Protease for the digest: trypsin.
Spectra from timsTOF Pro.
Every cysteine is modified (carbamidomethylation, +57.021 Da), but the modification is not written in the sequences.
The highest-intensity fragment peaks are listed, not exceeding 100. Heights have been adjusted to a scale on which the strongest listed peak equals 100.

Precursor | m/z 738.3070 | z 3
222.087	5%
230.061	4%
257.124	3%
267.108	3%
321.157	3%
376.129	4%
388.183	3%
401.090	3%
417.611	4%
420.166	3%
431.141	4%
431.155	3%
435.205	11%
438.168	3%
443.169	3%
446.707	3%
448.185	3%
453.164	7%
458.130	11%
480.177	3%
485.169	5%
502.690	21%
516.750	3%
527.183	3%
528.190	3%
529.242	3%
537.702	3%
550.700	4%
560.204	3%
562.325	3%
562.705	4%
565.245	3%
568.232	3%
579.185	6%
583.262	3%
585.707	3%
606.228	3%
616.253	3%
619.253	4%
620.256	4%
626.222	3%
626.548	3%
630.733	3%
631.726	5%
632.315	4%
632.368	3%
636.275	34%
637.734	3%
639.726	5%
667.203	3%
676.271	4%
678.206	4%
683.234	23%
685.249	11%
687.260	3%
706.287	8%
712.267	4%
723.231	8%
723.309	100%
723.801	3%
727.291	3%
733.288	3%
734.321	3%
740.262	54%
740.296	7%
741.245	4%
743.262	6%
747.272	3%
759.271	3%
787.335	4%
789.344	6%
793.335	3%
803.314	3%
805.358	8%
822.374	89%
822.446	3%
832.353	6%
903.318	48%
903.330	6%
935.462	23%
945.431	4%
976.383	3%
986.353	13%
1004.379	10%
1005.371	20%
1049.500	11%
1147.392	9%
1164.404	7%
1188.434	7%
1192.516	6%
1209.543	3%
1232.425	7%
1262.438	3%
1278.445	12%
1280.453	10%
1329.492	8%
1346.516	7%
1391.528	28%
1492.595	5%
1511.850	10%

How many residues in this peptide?
It contains 18 residues.

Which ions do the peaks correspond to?
435.205 (y3) | 636.275 (y5) | 723.309 (y6) | 822.374 (y7) | 935.462 (y8) | 1049.500 (y9) | 1209.543 (y10) | 458.130 (b3) | 683.234 (b5) | 740.262 (b6) | 903.318 (b7) | 1004.379 (b8) | 502.690 (b8^2) | 1164.404 (b9) | 1278.445 (b10) | 639.726 (b10^2) | 1391.528 (b11) | 619.253 (y5-NH3) | 706.287 (y6-NH3) | 805.358 (y7-NH3) | 516.750 (y9-NH3^2) | 1192.516 (y10-NH3) | 723.231 (b6-NH3) | 986.353 (b8-H2O) | 1147.392 (b9-NH3) | 630.733 (b10-H2O^2) | 687.260 (b11-H2O^2) | 712.267 (a6) | 976.383 (a8) | 376.129 (internal TCN) | 388.183 (internal VSNS) | 443.169 (internal CPQG)

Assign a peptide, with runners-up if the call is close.
HCCPQGYTCNIVSNSCQK
Match confidence: firm

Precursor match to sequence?
Taking 738.3045 as the calculated m/z, the error equals +3.3 ppm.

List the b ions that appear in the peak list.
b3, b5, b6, b7, b8, b9, b10 and b11.

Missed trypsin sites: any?
No, none.